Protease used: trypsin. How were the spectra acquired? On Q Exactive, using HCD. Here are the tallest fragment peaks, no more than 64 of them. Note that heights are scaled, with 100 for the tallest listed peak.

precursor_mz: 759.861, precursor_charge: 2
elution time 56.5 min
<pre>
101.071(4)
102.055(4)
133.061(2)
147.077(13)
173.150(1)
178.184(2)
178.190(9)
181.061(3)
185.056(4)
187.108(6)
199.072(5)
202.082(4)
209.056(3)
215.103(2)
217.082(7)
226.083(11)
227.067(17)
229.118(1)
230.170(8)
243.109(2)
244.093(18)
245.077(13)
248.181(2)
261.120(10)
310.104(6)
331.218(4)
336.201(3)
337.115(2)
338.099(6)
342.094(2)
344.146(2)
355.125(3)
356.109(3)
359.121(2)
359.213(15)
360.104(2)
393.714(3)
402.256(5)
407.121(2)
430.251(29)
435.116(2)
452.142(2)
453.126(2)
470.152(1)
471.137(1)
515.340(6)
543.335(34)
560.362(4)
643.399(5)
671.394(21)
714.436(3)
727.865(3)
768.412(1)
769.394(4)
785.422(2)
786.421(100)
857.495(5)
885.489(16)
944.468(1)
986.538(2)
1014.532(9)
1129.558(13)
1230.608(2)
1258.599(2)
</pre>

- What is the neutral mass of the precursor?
  The neutral mass is 1517.707 Da, from (m/z − 1.00728) × 2.

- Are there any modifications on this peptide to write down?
  Yes, it is modified: a TMT 6/10/11-plex tag on the N-terminus.

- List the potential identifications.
  - (tmt)-EALQDVEDENQ: 0.99

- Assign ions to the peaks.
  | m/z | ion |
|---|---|
| 101.071 | immonium Q |
| 102.055 | immonium E |
| 147.077 | y1 |
| 187.108 | DV-CO internal |
| 215.103 | DV internal |
| 217.082 | ED-CO internal |
| 227.067 | ED-H2O internal |
| 229.118 | VE internal |
| 230.170 | cleaved tag |
| 243.109 | y2-H2O |
| 244.093 | y2-NH3 |
| 245.077 | ED internal |
| 261.120 | y2 |
| 331.218 | a1 |
| 344.146 | DVE internal |
| 359.121 | DEN internal |
| 359.213 | b1 |
| 402.256 | a2 |
| 430.251 | b2 |
| 515.340 | a3 |
| 543.335 | b3 |
| 643.399 | a4 |
| 671.394 | b4 |
| 768.412 | b5-H2O |
| 769.394 | b5-NH3 |
| 786.421 | b5 |
| 857.495 | a6 |
| 885.489 | b6 |
| 986.538 | a7 |
| 1014.532 | b7 |
| 1129.558 | b8 |
| 1230.608 | a9 |
| 1258.599 | b9 |

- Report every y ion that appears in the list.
  y1 and y2.

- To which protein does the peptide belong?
  14-3-3 protein epsilon (YWHAE, P62258), residues 245 to 255.